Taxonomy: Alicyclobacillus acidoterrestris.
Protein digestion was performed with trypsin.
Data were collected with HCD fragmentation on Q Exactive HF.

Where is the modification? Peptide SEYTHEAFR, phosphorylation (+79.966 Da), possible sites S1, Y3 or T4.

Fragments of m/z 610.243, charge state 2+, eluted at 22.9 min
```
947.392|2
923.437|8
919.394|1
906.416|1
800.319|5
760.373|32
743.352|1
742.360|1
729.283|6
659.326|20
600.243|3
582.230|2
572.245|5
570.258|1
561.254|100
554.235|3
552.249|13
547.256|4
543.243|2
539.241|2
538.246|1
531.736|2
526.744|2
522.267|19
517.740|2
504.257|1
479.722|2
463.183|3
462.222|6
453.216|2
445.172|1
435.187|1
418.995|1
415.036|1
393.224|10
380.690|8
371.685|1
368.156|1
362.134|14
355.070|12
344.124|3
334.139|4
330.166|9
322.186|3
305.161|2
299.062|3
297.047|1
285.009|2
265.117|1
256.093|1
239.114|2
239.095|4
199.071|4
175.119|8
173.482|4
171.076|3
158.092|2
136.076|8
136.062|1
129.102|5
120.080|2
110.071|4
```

The residue carrying it is S1: S[Phospho]EYTHEAFR. Fits S1, not Y3: y7^2 at 462.222, y8^2 at 526.744 and y7 at 923.437. The assignment to S1 agrees with y6^2 at 380.690, y6 at 760.373 and y7 at 923.437, while the assignment to T4 does not.

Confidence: 0.99
Peak assignments: 175.119 is y1 | 322.186 is y2 | 393.224 is y3 | 522.267 is y4 | 659.326 is y5 | 330.166 is y5^2 | 760.373 is y6 | 380.690 is y6^2 | 923.437 is y7 | 462.222 is y7^2 | 526.744 is y8^2 | 297.047 is b2 | 158.092 is y1-NH3 | 305.161 is y2-NH3 | 504.257 is y4-H2O | 742.360 is y6-H2O | 743.352 is y6-NH3 | 371.685 is y6-H2O^2 | 906.416 is y7-NH3 | 453.216 is y7-H2O^2 | 517.740 is y8-H2O^2 | 199.071 is b2-H3PO4 | 362.134 is b3-H3PO4 | 463.183 is b4-H3PO4 | 600.243 is b5-H3PO4 | 729.283 is b6-H3PO4 | 800.319 is b7-H3PO4 | 947.392 is b8-H3PO4 | 561.254 is precursor-H3PO4^2 | 239.114 is internal-TH | 265.117 is internal-YT | 368.156 is internal-THE | 110.071 is imm H | 120.080 is imm F | 136.076 is imm Y